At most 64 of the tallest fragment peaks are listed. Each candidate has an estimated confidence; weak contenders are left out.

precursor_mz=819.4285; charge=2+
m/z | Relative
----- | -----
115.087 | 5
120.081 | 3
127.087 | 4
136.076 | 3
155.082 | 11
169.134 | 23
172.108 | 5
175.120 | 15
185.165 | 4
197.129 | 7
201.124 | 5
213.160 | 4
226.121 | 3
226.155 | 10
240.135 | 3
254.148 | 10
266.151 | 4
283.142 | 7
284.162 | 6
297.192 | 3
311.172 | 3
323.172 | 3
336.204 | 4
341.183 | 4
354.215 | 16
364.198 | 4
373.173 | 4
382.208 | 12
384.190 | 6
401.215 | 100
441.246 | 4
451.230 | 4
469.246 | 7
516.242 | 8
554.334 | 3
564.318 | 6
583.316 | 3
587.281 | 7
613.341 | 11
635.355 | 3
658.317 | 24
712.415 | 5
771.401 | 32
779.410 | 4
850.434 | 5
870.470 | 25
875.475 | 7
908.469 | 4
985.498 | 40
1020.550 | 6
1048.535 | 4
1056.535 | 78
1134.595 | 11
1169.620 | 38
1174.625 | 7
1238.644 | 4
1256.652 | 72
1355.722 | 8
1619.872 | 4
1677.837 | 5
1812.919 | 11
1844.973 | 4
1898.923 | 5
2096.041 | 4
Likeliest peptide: GAGPVSLADVIAADPER - very strong
Mods: none
Formula: C70H116N20O25
Backbone bonds with an ion: 12 of 16
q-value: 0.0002
Taxon: Streptomyces rimosus
Fragment matches: [(127.087, "int(GP-28)"), (155.082, "int(GP)"), (169.134, "int(PV-28)"), (175.120, "y1"), (185.165, "int(VI-28)"), (197.129, "int(PV)"), (201.124, "int(SL)"), (213.160, "int(VI)"), (226.121, "int(AGP)"), (254.148, "int(GPV)"), (266.151, "int(PVS-18)"), (283.142, "b4"), (284.162, "int(PVS)"), (341.183, "int(GPVS)"), (354.215, "a5"), (364.198, "b5-18"), (382.208, "b5"), (384.190, "y3-17"), (401.215, "y3"), (441.246, "a6"), (451.230, "b6-18"), (469.246, "b6"), (516.242, "y4"), (564.318, "b7-18"), (587.281, "y5"), (635.355, "b8-18"), (658.317, "y6"), (771.401, "y7"), (870.470, "y8"), (985.498, "y9"), (1056.535, "y10"), (1169.620, "y11"), (1238.644, "y12-18"), (1256.652, "y12"), (1355.722, "y13")]

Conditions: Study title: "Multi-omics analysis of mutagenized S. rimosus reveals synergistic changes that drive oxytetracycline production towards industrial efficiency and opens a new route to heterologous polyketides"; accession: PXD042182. Sample species: Streptomyces rimosus subsp. rimosus. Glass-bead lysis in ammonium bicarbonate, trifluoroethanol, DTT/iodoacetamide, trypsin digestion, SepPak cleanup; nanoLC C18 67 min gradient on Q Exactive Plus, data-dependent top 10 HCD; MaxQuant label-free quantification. Sample details: material: cells. The protease here was trypsin. Fragment peaks have been charge-reduced to 1+ wherever their charge could be determined.